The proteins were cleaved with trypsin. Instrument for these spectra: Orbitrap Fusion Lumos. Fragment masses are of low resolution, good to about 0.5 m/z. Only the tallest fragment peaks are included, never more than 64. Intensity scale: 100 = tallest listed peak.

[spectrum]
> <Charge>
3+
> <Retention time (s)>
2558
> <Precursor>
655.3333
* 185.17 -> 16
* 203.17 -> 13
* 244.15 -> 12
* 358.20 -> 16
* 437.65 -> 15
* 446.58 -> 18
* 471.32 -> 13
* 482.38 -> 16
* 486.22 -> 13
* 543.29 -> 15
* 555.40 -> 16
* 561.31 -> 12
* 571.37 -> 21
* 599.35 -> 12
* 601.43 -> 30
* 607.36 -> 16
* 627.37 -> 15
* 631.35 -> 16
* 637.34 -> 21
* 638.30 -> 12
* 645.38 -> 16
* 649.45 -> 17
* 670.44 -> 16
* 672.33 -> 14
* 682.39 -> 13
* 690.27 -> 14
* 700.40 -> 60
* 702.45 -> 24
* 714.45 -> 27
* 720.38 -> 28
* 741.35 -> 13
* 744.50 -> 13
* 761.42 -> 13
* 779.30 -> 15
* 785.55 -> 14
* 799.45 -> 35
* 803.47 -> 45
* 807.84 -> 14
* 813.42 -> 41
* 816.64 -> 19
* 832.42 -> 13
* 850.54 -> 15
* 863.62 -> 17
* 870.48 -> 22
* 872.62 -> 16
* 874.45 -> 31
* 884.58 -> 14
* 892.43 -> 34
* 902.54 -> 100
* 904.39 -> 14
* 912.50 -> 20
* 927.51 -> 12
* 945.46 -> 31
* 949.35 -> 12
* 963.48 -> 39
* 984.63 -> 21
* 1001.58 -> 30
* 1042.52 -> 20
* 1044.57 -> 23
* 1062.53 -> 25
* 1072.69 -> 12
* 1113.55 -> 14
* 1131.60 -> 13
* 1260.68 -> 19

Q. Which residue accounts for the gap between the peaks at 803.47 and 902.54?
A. The observed gap, 99.07, agrees with the residue mass of valine (V), 99.07.

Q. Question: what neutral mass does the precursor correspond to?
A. 1962.978 Da, i.e. (m/z − 1.00728) × 3.

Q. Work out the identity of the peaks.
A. y2 +LA = 203.17 | y7 = 803.47 | y8 +V = 902.54 | y9 +V = 1001.58 | y10 +A = 1072.69 | b2 +LA = 185.17 | b7 = 720.38 | b8 +D(cam) = 892.43 | b9 +A = 963.48 | b9^2+ = 482.38 | b10 +V = 1062.53 | y6-H2O = 670.44 | b6-H2O = 631.35 | b8-H2O = 874.45 | b9-H2O = 945.46 | b10-H2O = 1044.57 | b16-H2O^2+ = 872.62

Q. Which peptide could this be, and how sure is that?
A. LATSEFAD(cam)AVVDKIDELA
Chance of being right: 85%
Next best: none in contention

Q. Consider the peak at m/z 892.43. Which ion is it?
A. Peak m/z 892.43 -> b8: the first 8 residues (LATSEFAD), charge 1+.

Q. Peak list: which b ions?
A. b2, b7, b8, b9 and b10.